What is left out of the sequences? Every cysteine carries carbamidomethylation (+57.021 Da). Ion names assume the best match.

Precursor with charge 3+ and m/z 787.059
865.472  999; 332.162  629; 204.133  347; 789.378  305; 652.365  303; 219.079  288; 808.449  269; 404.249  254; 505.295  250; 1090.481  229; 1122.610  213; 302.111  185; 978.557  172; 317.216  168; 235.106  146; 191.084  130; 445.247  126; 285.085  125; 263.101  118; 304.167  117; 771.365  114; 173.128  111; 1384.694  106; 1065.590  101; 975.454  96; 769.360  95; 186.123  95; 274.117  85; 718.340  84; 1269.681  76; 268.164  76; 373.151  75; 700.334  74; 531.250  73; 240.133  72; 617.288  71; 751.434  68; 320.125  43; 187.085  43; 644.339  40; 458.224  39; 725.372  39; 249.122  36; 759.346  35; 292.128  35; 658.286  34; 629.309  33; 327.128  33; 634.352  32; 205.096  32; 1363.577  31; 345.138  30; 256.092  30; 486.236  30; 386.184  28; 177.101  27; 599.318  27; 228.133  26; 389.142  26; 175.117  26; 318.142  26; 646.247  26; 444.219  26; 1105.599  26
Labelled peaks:
- 204.133: y2 +GK
- 317.216: y3 +I
- 404.249: y4 +S
- 505.295: y5 +T
- 652.365: y6 +F
- 751.434: y7 +V
- 808.449: y8 +G
- 865.472: y9 +G
- 978.557: y10 +L
- 1065.590: y11 +S
- 1122.610: y12 +G
- 1269.681: y13 +F
- 1384.694: y14 +D
- 219.079: b2 +M(+15.99)A
- 332.162: b3 +I
- 445.247: b4 +L
- 617.288: b6 +GD
- 718.340: b7 +T
- 789.378: b8 +A
- 975.454: b9 +W
- 1090.481: b10 +D
- 186.123: y2-H2O
- 634.352: y6-H2O
- 268.164: b3-CH4SO
- 700.334: b7-H2O
- 771.365: b8-H2O
- 191.084: a2
- 304.167: a3
- 177.101: int(FG-CO)
- 205.096: int(FG)
- 228.133: int(LGG)
- 235.106: int(DF-CO)
- 249.122: int(FT)
- 263.101: int(DF)
- 274.117: int(WD-CO)
- 292.128: int(FGS)
- 302.111: int(WD)
- 345.138: int(GDTA)
- 373.151: int(AWD)
Match: M(+15.99)AILGDTAWDFGSLGGVFTSIGK 35%; else M(+15.99)AILGDTAWDFGSLGGVFTSLGK 30%; else M(+15.99)AILGDTAWDFGSIGGVFTSIGK 30%
Mass alone cannot separate the I and L versions.
Observed mass: 2358.155 Da

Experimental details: Organisms in this study: Aedes aegypti and Dengue virus. Digestion of the proteins employed trypsin.